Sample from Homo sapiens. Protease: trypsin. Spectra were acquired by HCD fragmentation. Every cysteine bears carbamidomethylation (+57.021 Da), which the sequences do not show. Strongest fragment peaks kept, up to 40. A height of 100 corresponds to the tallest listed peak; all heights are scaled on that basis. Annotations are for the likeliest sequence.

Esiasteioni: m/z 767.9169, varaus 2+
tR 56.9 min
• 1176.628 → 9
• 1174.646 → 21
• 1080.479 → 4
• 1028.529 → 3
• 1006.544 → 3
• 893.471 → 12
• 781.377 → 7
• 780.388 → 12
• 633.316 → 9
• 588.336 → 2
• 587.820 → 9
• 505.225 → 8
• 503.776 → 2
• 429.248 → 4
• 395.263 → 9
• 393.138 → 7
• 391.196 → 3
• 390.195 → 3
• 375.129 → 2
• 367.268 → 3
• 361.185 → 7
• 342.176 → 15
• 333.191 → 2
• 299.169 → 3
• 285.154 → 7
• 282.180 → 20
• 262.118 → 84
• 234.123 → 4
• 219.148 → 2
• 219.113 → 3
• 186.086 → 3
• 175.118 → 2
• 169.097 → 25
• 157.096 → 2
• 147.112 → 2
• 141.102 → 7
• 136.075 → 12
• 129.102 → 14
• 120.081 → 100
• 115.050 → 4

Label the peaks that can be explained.
115.050 (b1), 120.081 (imm F), 129.102 (y1-H2O), 141.102 (internal PA-CO), 147.112 (y1), 169.097 (internal PA), 234.123 (a2), 262.118 (b2), 282.180 (internal PAI), 333.191 (a3), 361.185 (b3), 390.195 (y3), 391.196 (internal FKD), 395.263 (internal PAIL), 503.776 (y8^2), 505.225 (y4), 587.820 (y10^2), 633.316 (y5), 780.388 (y6), 893.471 (y7), 1006.544 (y8), 1174.646 (y10)

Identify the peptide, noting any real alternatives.
  (carb)-AFVPAILFKDNEK [confident]